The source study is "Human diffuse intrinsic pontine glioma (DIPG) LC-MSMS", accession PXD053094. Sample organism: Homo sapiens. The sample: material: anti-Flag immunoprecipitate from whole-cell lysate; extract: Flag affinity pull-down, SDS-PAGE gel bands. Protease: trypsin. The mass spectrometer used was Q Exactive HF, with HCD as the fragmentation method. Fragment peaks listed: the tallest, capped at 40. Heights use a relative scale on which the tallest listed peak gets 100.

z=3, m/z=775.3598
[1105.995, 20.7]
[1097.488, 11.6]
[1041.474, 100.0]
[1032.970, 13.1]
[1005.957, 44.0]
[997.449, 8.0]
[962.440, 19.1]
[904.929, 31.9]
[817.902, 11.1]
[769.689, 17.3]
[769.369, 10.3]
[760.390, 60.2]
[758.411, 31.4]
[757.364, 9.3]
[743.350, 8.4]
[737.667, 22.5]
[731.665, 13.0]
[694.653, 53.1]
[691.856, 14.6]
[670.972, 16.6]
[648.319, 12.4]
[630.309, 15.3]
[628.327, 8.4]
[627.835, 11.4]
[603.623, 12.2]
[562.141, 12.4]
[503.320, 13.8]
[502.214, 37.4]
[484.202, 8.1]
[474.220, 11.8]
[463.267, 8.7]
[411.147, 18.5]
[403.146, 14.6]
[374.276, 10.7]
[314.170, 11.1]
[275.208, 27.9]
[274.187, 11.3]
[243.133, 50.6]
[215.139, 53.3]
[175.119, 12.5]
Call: LEASDC(+71.04)DHQQNSPTLERPGR
Match confidence: very likely, 90%
Chemical formula: C93H150N32O36S
Monoisotopic mass: 2323.0611 Da
Error: -1.5 ppm
Matched intensity: 70%
Cleavages seen: 11 of 19
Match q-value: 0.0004
Species: Homo sapiens
Neutral mass: 2323.058 Da
Residues whose order the peaks leave open: Q10-S12, P13-G19
Annotation:
[1105.995, 20.7] y19^2
[1097.488, 11.6] y19-NH3^2
[1041.474, 100.0] y18^2
[1032.970, 13.1] y18-NH3^2
[1005.957, 44.0] y17^2
[997.449, 8.0] y17-NH3^2
[962.440, 19.1] y16^2
[904.929, 31.9] y15^2
[817.902, 11.1] y14^2
[769.689, 17.3] precursor-NH3^3
[769.369, 10.3] precursor-H2O^3
[760.390, 60.2] y13^2
[758.411, 31.4] ?
[757.364, 9.3] ?
[743.350, 8.4] ?
[737.667, 22.5] y19^3
[731.665, 13.0] ?
[694.653, 53.1] y18^3
[691.856, 14.6] y12^2
[670.972, 16.6] y17^3
[648.319, 12.4] ?
[630.309, 15.3] ?
[628.327, 8.4] ?
[627.835, 11.4] y11^2
[603.623, 12.2] ?
[562.141, 12.4] ?
[503.320, 13.8] ?
[502.214, 37.4] ?
[484.202, 8.1] ?
[474.220, 11.8] ?
[463.267, 8.7] y8^2
[411.147, 18.5] ?
[403.146, 14.6] internal-EASD
[374.276, 10.7] ?
[314.170, 11.1] b3
[275.208, 27.9] ?
[274.187, 11.3] ?
[243.133, 50.6] b2
[215.139, 53.3] a2
[175.119, 12.5] y1